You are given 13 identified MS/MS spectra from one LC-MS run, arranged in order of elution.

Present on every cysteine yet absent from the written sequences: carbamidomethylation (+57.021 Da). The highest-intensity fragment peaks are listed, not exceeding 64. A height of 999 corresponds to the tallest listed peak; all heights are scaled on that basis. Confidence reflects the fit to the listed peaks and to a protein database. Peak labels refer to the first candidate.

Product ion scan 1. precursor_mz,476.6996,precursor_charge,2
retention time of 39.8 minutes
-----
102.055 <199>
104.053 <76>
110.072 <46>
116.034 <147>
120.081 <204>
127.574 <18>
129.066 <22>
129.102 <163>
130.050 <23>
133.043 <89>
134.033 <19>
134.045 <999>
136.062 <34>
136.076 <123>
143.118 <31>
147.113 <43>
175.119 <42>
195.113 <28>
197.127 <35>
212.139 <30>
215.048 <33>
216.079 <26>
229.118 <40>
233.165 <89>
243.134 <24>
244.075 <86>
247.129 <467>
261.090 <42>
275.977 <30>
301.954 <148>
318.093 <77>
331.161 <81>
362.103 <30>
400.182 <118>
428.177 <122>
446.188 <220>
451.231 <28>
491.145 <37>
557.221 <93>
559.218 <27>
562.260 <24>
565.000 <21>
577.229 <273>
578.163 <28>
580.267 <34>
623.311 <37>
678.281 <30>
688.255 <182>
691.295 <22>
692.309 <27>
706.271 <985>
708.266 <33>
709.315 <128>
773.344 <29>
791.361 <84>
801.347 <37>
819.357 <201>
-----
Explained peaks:
ion	m/z
imm. E	102.055
imm. M	104.053
y1-H2O+	116.034
y1+	134.045
y2-H2O+	229.118
int EL	243.134
y2+	247.129
int ME	261.090
int SDD	318.093
b3+	331.161
int DDM	362.103
b4-H2O+	428.177
b4+	446.188
int DDME	491.145
b5-H2O+	559.218
b5+	577.229
a6+	678.281
b6-H2O+	688.255
b6+	706.271
a7+	791.361
b7-H2O+	801.347
b7+	819.357
Peptide call: KSDDMELD (0.99)
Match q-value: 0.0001

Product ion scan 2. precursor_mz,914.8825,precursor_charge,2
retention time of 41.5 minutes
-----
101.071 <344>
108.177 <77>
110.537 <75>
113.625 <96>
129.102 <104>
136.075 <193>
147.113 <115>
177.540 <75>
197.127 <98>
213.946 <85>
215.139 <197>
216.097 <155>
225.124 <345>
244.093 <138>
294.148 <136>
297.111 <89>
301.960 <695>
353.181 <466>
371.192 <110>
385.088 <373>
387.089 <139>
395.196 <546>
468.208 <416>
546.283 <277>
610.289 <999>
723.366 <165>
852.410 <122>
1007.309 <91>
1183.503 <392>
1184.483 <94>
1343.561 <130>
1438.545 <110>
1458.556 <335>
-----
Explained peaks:
ion	m/z
imm. Q	101.071
y1-H2O+	129.102
y1+	147.113
a2+	215.139
int SQ	216.097
b2-H2O+	225.124
int QD	244.093
y2+	294.148
b3-H2O+	353.181
b3+	371.192
y3+	395.196
b4-H2O+	468.208
y5+	610.289
y6+	723.366
y7+	852.410
y10+	1183.503
y11+	1343.561
y12+	1458.556
Peptide call: ELQDCSDEEISQTM[Oxidation]K (0.99)
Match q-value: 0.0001

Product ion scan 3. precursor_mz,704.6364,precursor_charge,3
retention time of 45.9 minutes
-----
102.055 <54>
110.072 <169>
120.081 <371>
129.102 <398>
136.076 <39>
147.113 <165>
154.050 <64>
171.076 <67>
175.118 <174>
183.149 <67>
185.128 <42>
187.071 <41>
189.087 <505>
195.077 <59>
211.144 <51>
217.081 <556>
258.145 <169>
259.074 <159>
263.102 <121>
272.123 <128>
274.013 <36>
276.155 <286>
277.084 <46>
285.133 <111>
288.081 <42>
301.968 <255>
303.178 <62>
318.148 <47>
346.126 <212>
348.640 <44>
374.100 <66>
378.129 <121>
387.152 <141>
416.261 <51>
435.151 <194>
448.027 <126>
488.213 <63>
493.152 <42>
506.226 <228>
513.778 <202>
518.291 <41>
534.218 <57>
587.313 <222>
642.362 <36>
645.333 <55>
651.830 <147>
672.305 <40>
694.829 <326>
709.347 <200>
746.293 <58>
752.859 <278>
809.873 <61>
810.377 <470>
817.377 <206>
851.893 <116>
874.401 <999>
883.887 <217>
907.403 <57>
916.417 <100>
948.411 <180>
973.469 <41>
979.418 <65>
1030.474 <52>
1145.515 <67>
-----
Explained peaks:
ion	m/z
imm. E	102.055
imm. F	120.081
y1+	175.118
a2+	189.087
b2+	217.081
y2+	303.178
b3+	346.126
y3+	416.261
b4+	493.152
y9++	513.778
y10++	587.313
y5+	642.362
y11++	651.830
y12++	709.347
y13++	752.859
y14++	810.377
y15-CH4SO++	851.893
y15++	883.887
y16-CH4SO++	916.417
y16++	948.411
Peptide call: SEEM[Oxidation]DSDEFGGNRPEIQR (0.99)
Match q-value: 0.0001

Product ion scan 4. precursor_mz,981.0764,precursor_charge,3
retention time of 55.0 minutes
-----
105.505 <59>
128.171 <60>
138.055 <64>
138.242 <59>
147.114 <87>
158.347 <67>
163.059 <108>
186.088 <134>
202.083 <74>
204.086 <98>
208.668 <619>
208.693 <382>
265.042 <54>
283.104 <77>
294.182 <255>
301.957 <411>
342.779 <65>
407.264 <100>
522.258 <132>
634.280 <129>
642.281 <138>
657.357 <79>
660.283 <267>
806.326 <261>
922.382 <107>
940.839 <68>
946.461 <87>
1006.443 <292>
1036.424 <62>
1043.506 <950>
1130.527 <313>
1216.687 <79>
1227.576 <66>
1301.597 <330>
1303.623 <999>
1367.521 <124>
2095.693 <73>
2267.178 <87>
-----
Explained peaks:
ion	m/z
y1+	147.114
b2+	186.088
int NS	202.083
b3-NH3+	283.104
y2+	294.182
y3+	407.264
y9++	522.258
y5+	657.357
b9+	922.382
b19-H2O++	940.839
y8+	946.461
b10+	1036.424
y9+	1043.506
y10+	1130.527
y11-NH3+	1227.576
y12+	1301.597
b13+	1367.521
Peptide call: NANGGNHQENSDESGEGNSPSSDSYLFK (0.90)
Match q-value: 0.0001

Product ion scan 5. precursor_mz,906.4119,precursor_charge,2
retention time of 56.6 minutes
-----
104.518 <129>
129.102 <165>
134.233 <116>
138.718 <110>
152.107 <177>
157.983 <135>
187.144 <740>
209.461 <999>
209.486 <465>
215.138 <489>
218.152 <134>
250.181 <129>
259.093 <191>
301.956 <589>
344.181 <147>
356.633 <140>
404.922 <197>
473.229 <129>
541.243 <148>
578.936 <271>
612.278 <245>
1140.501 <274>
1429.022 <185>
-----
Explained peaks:
ion	m/z
y1-H2O+	129.102
a2+	187.144
b2+	215.138
y2+	218.152
b3+	344.181
b4+	473.229
y4+	541.243
y5+	612.278
y10+	1140.501
Peptide call: TLEEAQDGNLEACYAK (0.90)
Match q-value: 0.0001

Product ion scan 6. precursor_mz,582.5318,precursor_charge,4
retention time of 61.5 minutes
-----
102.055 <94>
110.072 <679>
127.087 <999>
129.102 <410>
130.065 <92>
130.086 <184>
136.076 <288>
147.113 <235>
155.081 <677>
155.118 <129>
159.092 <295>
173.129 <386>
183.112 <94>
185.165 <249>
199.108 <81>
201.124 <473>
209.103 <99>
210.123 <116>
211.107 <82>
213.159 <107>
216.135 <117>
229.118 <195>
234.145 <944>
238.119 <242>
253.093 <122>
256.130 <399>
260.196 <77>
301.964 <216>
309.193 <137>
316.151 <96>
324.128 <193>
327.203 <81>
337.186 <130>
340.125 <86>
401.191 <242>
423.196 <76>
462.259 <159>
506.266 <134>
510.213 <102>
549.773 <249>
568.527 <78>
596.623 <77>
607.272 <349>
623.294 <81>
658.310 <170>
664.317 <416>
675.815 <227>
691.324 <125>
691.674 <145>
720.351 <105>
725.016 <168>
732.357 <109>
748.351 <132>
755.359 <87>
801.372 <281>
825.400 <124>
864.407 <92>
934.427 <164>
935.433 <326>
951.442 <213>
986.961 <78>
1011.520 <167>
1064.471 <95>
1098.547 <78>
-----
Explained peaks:
ion	m/z
imm. E	102.055
imm. H	110.072
a2+	127.087
y1-H2O+	129.102
y1-NH3+	130.086
y1+	147.113
b2+	155.081
imm. W	159.092
int TV-CO	173.129
int TV-H2O	183.112
int PT	199.108
int TV	201.124
int AH	209.103
int VE-H2O	211.107
y2-H2O+	216.135
int VE	229.118
y2+	234.145
b3-H2O+	238.119
int HD	253.093
b3+	256.130
int TVD	316.151
int DAH	324.128
b4-H2O+	337.186
int HDS	340.125
y7++	401.191
int VDAH	423.196
y4+	462.259
y9++	506.266
int DAHW	510.213
y10++	549.773
y17+++	658.310
y6+	664.317
y12++	675.815
y18+++	691.324
y19+++	725.016
y13++	732.357
y7+	801.372
y14++	825.400
b8+	864.407
y17++	986.961
y9+	1011.520
y10+	1098.547
Peptide call: GPTVDAHWIHDSPIHSDVESK (0.99)
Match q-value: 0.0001

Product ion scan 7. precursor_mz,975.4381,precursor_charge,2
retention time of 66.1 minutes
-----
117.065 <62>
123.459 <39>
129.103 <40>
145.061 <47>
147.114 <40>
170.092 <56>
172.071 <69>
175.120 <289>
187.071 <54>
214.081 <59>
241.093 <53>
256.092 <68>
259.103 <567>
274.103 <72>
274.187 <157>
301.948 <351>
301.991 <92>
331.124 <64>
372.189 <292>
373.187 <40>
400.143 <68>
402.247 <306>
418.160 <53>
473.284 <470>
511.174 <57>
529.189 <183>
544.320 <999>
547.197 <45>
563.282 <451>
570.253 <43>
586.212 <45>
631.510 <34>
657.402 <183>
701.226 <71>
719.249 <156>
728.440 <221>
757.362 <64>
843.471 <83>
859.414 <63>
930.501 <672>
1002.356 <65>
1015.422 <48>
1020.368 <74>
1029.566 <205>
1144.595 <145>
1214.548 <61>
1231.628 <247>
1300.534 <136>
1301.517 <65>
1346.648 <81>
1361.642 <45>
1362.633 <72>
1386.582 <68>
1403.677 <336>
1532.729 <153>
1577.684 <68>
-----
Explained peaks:
ion	m/z
a2+	117.065
b2+	145.061
y1+	175.120
int GE	187.071
b3-H2O+	256.092
b3+	274.103
y2+	274.187
b4+	331.124
b5-H2O+	400.143
y3+	402.247
b5+	418.160
y4+	473.284
b6-H2O+	529.189
y5+	544.320
b6+	547.197
b7-H2O+	586.212
y6+	657.402
b8-H2O+	701.226
b8+	719.249
y7+	728.440
y8+	843.471
y9+	930.501
b11-H2O+	1002.356
b11+	1020.368
y10+	1029.566
y11+	1144.595
y12+	1231.628
y13+	1346.648
y14+	1403.677
y15+	1532.729
Peptide call: SGEGSEGDSDVSDAIAAQVR (0.99)
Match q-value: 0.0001

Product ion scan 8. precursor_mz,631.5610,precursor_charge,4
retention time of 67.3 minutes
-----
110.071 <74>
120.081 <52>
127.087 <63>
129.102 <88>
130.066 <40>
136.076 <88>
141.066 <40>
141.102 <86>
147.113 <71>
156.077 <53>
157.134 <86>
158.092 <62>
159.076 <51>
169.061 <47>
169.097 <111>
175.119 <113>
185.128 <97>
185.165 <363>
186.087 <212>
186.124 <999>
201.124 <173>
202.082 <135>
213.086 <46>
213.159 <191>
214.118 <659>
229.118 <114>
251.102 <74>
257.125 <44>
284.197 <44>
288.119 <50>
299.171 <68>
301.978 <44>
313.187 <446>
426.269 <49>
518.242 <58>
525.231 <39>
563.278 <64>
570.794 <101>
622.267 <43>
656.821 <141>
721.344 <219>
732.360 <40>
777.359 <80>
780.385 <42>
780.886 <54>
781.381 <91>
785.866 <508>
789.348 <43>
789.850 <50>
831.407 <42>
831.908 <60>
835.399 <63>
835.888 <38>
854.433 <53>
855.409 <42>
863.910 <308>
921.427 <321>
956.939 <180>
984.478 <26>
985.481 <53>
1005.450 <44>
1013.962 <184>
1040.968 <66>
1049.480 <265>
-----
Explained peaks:
ion	m/z
imm. H	110.071
imm. F	120.081
int IA-CO	157.134
y1-NH3+	158.092
y1+	175.119
int IA	185.128
int VI-CO	185.165
int AN	186.087
a2+	186.124
int VE-CO	201.124
int VI	213.159
b2+	214.118
int VE	229.118
int ANA	257.125
int VIA	284.197
int IAN	299.171
b3+	313.187
b4+	426.269
y9++	570.794
y11++	656.821
y12++	721.344
y13-NH3++	777.359
b8-NH3+	780.385
y13++	785.866
y14++	835.399
b9+	854.433
y15++	863.910
y16++	921.427
y17++	956.939
y8+	984.478
y18-NH3++	1005.450
y18++	1013.962
b20-H2O++	1040.968
y19++	1049.480
Peptide call: NVVIANADGVEEGDRPEEGFHIR (0.99)
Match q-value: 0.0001

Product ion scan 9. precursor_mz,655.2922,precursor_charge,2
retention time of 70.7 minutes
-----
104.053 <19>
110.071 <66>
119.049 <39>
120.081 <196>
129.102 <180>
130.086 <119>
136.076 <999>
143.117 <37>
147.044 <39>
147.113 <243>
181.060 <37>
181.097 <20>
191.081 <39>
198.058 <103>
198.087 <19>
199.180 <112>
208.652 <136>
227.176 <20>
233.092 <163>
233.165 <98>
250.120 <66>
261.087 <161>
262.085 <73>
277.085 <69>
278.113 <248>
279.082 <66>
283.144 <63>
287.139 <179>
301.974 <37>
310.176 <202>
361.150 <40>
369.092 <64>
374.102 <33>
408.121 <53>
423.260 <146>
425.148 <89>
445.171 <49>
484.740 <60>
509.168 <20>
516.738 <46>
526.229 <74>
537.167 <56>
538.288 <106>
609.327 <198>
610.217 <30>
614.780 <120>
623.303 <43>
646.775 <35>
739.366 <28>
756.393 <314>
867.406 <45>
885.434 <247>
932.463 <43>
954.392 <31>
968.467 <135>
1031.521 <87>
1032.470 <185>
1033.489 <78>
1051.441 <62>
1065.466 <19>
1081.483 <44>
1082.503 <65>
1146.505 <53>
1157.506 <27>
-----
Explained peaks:
ion	m/z
imm. M	104.053
imm. F	120.081
y1-H2O+	129.102
y1-NH3+	130.086
imm. Y	136.076
y1+	147.113
a2+	250.120
b2-NH3+	261.087
int NM[Oxidation]	262.085
int M[Oxidation]E	277.085
b2+	278.113
y2+	310.176
b3-CH4SO+	361.150
b3-NH3+	408.121
y3+	423.260
b3+	425.148
y8-CH4SO++	484.740
y8++	516.738
b4-NH3+	537.167
y4+	538.288
y5+	609.327
prec-NH3++	646.775
y6-NH3+	739.366
y6+	756.393
y7+	885.434
y8-CH4SO+	968.467
y8+	1032.470
y9+	1146.505
Peptide call: YNM[Oxidation]EFADLYK (0.99)
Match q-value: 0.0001

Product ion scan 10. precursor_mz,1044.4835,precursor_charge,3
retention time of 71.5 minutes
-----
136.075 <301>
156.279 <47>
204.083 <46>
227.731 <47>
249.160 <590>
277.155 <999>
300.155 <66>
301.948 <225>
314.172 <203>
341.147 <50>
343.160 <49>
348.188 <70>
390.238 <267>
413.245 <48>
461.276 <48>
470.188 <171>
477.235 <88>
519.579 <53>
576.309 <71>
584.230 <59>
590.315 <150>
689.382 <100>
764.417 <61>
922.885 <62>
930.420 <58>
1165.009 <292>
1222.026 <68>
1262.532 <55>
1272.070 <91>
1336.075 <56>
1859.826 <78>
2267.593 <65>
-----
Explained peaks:
ion	m/z
imm. Y	136.075
a2+	249.160
b2+	277.155
int AEV	300.155
int IAE	314.172
int PDQ	341.147
int EVN	343.160
int YIA	348.188
b3+	390.238
b4+	461.276
int PDQE	470.188
int YIAE	477.235
b5+	590.315
b6+	689.382
y7+	764.417
y17++	930.420
y21++	1165.009
y22++	1222.026
y24++	1336.075
y17+	1859.826
Peptide call: LYIAEVNPDQEPTYDGMSNTESTDKVSK (0.90)
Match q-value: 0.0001

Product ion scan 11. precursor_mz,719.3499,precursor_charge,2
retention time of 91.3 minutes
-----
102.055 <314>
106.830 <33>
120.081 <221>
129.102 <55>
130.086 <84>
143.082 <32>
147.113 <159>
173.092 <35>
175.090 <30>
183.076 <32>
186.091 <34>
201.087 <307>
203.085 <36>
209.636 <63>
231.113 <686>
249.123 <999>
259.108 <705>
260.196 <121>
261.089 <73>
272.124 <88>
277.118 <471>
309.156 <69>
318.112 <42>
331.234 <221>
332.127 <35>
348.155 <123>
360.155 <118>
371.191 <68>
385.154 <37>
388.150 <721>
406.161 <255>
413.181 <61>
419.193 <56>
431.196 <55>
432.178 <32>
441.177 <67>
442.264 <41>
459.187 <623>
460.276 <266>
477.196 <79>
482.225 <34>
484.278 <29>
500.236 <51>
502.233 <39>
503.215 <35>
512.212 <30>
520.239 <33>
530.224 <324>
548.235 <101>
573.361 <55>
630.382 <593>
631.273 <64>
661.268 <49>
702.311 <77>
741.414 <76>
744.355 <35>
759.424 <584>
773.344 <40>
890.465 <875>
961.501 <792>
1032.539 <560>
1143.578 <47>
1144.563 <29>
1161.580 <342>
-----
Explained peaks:
ion	m/z
a1+	102.055
imm. F	120.081
y1-H2O+	129.102
y1-NH3+	130.086
int AA	143.082
y1+	147.113
int EA-CO	173.092
int AM-CO	175.090
int EA-H2O	183.076
int EA	201.087
int AM	203.085
a2+	249.123
b2-H2O+	259.108
y2+	260.196
int ME	261.089
int EAA	272.124
b2+	277.118
int MEG	318.112
y3+	331.234
int AME	332.127
int FEA	348.155
int GIEA	371.191
b3-H2O+	388.150
b3+	406.161
int FEAA	419.193
int MEGI	431.196
y4-H2O+	442.264
b4-H2O+	459.187
y4+	460.276
b4+	477.196
a5+	520.239
b5-H2O+	530.224
b5+	548.235
y5+	573.361
y6+	630.382
b6-H2O+	661.268
y7-H2O+	741.414
y7+	759.424
y8+	890.465
y9+	961.501
y10+	1032.539
y11-H2O+	1143.578
y11-NH3+	1144.563
y11+	1161.580
Peptide call: EFEAAMEGIEALK (0.99)
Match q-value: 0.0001

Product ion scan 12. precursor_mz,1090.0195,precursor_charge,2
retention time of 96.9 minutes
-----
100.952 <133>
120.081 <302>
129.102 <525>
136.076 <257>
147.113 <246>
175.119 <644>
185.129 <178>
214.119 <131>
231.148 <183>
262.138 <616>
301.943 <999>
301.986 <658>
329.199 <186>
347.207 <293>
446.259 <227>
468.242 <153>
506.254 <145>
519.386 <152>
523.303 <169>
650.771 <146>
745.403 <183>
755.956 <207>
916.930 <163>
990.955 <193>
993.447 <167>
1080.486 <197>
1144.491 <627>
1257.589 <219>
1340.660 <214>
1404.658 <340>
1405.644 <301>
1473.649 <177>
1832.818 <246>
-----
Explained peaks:
ion	m/z
imm. F	120.081
y1-H2O+	129.102
imm. Y	136.076
y1+	147.113
y2+	262.138
b3-H2O+	329.199
b3+	347.207
y4+	446.259
y16++	916.930
y11+	1257.589
y16+	1832.818
Peptide call: KAFPLYDSSYDSVMEAIDK (0.90)
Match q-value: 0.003

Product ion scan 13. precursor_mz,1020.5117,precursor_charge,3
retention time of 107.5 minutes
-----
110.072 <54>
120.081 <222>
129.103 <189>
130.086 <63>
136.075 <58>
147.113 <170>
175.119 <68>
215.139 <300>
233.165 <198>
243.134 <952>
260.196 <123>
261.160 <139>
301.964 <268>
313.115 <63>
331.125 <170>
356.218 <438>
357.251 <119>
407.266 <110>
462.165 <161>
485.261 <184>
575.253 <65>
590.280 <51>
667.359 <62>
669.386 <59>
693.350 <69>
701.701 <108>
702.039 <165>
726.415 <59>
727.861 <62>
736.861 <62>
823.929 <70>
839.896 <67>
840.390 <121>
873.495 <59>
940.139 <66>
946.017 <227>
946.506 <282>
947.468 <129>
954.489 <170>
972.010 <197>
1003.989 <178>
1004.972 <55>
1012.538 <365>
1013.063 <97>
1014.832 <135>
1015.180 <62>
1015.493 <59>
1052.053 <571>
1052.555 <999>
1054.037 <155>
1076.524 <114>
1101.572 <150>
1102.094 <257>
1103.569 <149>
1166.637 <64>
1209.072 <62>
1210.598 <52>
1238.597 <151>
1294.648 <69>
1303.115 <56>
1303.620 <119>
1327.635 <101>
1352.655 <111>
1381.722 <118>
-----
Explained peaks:
ion	m/z
imm. H	110.072
imm. F	120.081
y1-H2O+	129.103
y1-NH3+	130.086
imm. Y	136.075
y1+	147.113
a2+	215.139
b2+	243.134
y2+	260.196
b3+	356.218
y3+	407.266
y5+	667.359
y14++	823.929
b15++	839.896
y8+	954.489
b18++	1003.989
prec-NH3+++	1014.832
y10+	1166.637
y22++	1238.597
y23++	1303.115
y23++ isotope	1303.620
y24++	1352.655
y12+	1381.722
Peptide call: LEIVEGANHGYTEHQSQLVSTVMEFIK (0.99)
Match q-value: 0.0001

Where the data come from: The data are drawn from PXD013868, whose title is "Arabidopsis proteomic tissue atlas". The sample under study is from Arabidopsis thaliana. Atlas of the proteome and phosphoproteome of 30 tissues of Arabidopsis thaliana Col-0, with protein complex profiling by size-exclusion chromatography in leaf, flower and root, and a seed protein chase experiment with cycloheximide or MG132 over 8 to 24 h. Each sample was deeply fractionated offline, so runs are fractions of samples. Tissues homogenized, trypsin digested; full proteome fractionated by hydrophilic strong anion exchange (24 fractions), phosphopeptides IMAC-enriched and basic RP fractionated; native SEC (Superose 6, 80 fractions); DDA on Q Exactive HF. Sample details: strain: Columbia-0; genotype: wild type. Peptides were generated by digestion with trypsin. MS2 spectra: HCD, acquired on Q Exactive HF.